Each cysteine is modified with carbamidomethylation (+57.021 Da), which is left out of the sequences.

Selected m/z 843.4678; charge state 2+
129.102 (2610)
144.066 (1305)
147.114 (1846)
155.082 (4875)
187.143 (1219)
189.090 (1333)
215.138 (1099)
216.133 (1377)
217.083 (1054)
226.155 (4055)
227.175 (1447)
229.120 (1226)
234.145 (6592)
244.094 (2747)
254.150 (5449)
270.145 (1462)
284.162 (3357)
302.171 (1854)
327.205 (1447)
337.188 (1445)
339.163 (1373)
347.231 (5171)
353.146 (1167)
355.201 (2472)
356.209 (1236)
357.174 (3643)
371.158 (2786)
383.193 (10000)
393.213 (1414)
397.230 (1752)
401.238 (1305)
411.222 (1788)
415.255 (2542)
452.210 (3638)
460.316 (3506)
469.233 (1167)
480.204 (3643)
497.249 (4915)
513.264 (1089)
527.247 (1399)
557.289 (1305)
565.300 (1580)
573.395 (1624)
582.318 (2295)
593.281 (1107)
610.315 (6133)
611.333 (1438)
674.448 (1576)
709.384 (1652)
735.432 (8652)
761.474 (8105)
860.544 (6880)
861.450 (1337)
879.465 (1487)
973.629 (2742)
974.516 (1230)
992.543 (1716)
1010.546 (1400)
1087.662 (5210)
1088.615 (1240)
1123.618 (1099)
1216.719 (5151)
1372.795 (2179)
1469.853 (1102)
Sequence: DTPGVENLVSTLLLSK
Assignment confidence: 99%
Precursor error: -2.2 ppm
Explained intensity: 67%
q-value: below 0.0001
Protein match: Cilia and flagella associated protein 61 (CFAP61, G1T9L3)
Protein positions: 471-486
Organism: Oryctolagus cuniculus
Order not shown by the fragments: D1-T2
Fragment matches: y1-H2O (129.102), y1 (147.114), internal-PG (155.082), internal-TL-CO (187.143), a2 (189.090), internal-TL (215.138), y2-H2O (216.133), b2 (217.083), internal-LL (227.175), internal-VE (229.120), y2 (234.145), internal-EN (244.094), internal-PGV (254.150), internal-STL-H2O (284.162), internal-STL (302.171), internal-NLV (327.205), y3 (347.231), b4-H2O (353.146), internal-TPGV (355.201), b4 (371.158), internal-PGVE (383.193), internal-LVST (401.238), internal-STLL (415.255), b5-H2O (452.210), y4 (460.316), y5 (573.395), y6 (674.448), y14²⁺ (735.432), y7 (761.474), y8 (860.544), y9 (973.629), y10 (1087.662), y11 (1216.719), y13 (1372.795), y14 (1469.853)

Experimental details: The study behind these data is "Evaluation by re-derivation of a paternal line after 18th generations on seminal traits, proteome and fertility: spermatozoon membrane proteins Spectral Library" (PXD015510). The sample under study is from Oryctolagus cuniculus cuniculus. The study asks whether 18 generations of selection for daily growth in a paternal rabbit line changed seminal traits, seminal plasma and sperm proteome, and fertility, comparing two groups re-derived from vitrified embryos. This dataset is the spectral library for spermatozoon membrane proteins, built from a pool of all membrane samples. Experimental condition: strain: paternal line R; material: spermatozoa. Proteins were proteolysed with trypsin. Data acquired on TripleTOF 5600.